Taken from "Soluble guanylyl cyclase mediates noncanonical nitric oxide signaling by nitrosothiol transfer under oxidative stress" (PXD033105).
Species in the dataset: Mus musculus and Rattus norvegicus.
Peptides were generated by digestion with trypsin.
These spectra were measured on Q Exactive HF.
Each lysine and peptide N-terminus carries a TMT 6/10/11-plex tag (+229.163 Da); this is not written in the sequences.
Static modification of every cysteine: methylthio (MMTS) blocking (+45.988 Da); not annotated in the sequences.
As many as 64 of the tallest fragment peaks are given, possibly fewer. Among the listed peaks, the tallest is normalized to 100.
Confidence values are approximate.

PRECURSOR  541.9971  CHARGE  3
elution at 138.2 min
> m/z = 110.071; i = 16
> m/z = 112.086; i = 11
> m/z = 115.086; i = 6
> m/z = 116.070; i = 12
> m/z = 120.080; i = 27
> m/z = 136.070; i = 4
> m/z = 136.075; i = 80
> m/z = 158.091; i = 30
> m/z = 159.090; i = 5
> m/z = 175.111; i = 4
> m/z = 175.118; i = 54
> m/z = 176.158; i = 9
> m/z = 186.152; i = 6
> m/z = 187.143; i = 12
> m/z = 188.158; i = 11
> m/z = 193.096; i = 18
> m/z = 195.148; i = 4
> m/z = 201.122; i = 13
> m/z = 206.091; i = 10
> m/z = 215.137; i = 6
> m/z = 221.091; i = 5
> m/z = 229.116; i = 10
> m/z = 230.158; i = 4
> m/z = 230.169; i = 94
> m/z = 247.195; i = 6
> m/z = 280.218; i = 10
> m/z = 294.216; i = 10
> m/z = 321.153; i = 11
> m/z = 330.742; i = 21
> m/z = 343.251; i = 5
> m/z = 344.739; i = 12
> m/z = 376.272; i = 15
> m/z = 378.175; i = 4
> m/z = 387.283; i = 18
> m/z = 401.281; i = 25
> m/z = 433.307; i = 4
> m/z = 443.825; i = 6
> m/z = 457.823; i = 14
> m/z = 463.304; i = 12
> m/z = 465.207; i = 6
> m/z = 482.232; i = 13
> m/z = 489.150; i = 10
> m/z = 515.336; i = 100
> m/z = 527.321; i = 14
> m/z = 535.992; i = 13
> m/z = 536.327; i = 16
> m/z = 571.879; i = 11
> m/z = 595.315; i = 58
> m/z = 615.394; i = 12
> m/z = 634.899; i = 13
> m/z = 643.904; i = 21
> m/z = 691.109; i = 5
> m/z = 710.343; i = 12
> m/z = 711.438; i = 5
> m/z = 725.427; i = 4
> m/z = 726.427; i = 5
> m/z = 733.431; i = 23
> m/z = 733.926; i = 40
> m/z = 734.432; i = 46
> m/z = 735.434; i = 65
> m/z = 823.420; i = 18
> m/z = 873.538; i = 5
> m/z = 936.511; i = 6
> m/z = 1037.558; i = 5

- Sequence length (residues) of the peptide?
  10 amino acid residues.

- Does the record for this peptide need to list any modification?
  No, there is none to report.

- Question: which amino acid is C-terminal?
  Arginine (R).

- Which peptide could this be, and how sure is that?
  KTLLDISGYR (confidence 0.99)

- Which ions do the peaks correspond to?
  {"immonium R-NH3": 112.086, "immonium Y": 136.075, "y1-NH3+": 158.091, "y1+": 175.118, "int TL-CO": 187.143, "int GY-CO": 193.096, "int IS": 201.122, "int TL": 215.137, "int GY": 221.091, "int LD": 229.116, "tag ion": 230.169, "b1++": 294.216, "y2-NH3+": 321.153, "b2++": 344.739, "y3-NH3+": 378.175, "b3++": 401.281, "b4++": 457.823, "y4-NH3+": 465.207, "y4+": 482.232, "b5++": 515.336, "parent-H2O+++": 535.992, "parent-H2O+++ 13C": 536.327, "b6++": 571.879, "y5+": 595.315, "b7++": 615.394, "b8-H2O++": 634.899, "b8++": 643.904, "y6+": 710.343, "y7+": 823.420, "y8+": 936.511, "y9+": 1037.558}

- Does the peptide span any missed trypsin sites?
  Missed cleavages: 1; C-terminal to K1.

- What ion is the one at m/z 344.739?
  m/z 344.739 corresponds to b2++, i.e. the first 2 residues (KT), charge 2+.